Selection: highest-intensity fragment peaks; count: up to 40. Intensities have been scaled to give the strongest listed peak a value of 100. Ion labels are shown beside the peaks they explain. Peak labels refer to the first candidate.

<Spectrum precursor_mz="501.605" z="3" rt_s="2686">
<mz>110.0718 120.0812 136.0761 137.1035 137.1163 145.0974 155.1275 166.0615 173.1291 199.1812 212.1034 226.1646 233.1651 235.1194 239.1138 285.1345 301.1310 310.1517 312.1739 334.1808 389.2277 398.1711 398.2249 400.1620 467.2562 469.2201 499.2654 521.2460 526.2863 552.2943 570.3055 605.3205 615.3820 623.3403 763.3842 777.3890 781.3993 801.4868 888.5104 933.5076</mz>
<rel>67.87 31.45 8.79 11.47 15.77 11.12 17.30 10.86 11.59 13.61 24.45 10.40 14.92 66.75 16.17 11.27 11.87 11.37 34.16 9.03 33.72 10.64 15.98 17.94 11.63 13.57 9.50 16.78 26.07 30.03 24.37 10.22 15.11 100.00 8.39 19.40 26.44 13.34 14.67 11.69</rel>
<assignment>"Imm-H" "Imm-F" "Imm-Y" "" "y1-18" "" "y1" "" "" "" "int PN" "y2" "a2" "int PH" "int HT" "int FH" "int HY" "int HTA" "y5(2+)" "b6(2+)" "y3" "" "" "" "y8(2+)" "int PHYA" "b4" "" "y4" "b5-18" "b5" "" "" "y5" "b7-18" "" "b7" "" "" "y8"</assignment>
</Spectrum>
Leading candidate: LFHTAPNVPHYAK[Label:13C(6)15N(2)]
Match confidence: firm, 99%
Chemical formula: C65[13C]6H103N17[15N]2O17
Theoretical neutral mass: 1501.7921 Da
Backbone bonds with an ion: 9 of 12
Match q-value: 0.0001
Protein match: Methionine aminopeptidase 1 (METAP1, P53582)
Residues: 299-311
Residues the ladder does not order: L1-T4

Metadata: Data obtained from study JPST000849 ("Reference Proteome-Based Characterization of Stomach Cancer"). This one is from Homo sapiens. Gastric cancer cell lysates mixed with a heavy SILAC-labelled reference proteome, digested, peptides fractionated, and fractions analysed by LC-MS/MS on a Q Exactive. Conditions of this sample: strain: SNU-1; material: cells; health: stomach cancer; fraction: fraction 7. Proteolytic enzyme: trypsin. Mass spectrometer Q Exactive, fragmentation HCD.